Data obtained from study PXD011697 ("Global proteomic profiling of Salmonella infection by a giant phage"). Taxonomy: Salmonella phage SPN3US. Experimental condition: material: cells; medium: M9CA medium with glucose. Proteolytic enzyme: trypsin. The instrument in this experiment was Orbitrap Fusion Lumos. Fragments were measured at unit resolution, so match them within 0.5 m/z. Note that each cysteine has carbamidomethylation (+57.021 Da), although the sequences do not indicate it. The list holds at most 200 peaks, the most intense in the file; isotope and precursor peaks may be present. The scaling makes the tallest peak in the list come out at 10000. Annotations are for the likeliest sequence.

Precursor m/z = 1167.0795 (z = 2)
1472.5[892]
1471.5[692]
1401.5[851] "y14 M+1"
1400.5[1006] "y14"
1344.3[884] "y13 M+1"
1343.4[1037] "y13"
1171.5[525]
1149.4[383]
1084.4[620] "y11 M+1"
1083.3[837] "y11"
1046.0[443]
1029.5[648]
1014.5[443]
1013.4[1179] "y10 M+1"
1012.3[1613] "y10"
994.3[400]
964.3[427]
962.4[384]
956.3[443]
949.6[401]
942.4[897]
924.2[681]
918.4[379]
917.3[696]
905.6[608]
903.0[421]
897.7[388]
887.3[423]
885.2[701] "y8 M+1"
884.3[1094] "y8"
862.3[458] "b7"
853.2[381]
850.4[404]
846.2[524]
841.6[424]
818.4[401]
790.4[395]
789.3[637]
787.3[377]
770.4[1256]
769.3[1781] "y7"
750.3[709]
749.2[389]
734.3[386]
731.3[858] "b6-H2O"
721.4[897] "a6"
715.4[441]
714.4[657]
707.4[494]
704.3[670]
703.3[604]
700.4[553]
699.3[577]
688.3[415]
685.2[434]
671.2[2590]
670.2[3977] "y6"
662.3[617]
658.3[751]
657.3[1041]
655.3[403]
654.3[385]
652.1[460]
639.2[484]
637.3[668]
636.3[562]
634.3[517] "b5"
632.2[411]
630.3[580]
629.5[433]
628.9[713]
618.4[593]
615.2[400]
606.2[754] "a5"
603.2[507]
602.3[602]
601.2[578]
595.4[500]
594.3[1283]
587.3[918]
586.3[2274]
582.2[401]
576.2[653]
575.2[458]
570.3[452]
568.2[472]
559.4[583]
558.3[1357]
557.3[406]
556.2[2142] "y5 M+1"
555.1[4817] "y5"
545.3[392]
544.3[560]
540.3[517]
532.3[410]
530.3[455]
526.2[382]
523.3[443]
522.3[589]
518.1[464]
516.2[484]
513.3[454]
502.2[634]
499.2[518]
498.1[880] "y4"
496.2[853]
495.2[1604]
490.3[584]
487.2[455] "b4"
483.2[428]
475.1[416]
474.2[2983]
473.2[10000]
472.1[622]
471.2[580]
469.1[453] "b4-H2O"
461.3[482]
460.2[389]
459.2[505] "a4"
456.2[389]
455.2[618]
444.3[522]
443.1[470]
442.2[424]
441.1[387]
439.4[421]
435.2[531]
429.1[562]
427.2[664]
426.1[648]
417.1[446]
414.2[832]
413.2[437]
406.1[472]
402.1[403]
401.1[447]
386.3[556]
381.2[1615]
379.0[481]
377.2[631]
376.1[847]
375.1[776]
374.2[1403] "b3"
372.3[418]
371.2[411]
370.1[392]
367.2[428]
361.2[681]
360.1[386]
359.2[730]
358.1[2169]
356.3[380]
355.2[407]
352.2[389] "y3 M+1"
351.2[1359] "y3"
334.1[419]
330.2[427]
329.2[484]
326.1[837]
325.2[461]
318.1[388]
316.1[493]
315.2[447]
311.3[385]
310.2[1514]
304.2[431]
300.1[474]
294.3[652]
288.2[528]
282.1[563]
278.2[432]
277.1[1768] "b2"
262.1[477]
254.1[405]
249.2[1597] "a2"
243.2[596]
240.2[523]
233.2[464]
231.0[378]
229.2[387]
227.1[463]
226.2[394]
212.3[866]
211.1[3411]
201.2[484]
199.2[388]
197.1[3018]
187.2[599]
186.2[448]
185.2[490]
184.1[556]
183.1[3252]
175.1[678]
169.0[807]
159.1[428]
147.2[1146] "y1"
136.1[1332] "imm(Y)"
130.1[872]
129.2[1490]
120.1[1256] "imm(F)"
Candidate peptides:
#1 LYPLFDIAGPYAGADVN[+0.9840]GFGFK [95%]
Mods: deamidation on N17
Elemental formula: C113H157N23O31
Calculated mass: 2332.1416 Da
Mass error: +1.2 ppm
Explained intensity: 24%
Cleavages seen: 16 of 21
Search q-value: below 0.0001
Protein's organism: Salmonella phage
Precursor neutral mass: 2332.144 Da
Residues the ladder does not order: L1-Y2, D6-I7, P10-Y11, G13-A14, G20-F21